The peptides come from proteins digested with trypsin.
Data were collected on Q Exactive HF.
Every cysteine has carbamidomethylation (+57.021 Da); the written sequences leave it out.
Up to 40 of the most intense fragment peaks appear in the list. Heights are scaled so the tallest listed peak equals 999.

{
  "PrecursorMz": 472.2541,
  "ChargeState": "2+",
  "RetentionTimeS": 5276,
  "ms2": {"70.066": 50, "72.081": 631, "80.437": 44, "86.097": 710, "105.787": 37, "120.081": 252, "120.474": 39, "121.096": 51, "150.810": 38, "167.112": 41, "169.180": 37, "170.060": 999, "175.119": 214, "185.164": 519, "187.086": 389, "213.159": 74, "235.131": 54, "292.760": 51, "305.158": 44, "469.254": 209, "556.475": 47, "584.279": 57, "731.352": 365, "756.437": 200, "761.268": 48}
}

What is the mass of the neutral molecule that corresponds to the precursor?
Using (m/z − 1.00728) × 2, the mass is 942.494 Da.

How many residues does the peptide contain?
7 residues long.

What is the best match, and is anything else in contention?
VLFDFFR
Confidence: probable, 95%

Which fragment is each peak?
72.081: V immonium
86.097: L/I immonium
120.081: F immonium
175.119: y1+
185.164: a2+
213.159: b2+
305.158: y2-NH3+
469.254: y3+
584.279: y4+
731.352: y5+

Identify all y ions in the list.
y1, y3, y4 and y5.

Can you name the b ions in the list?
b2.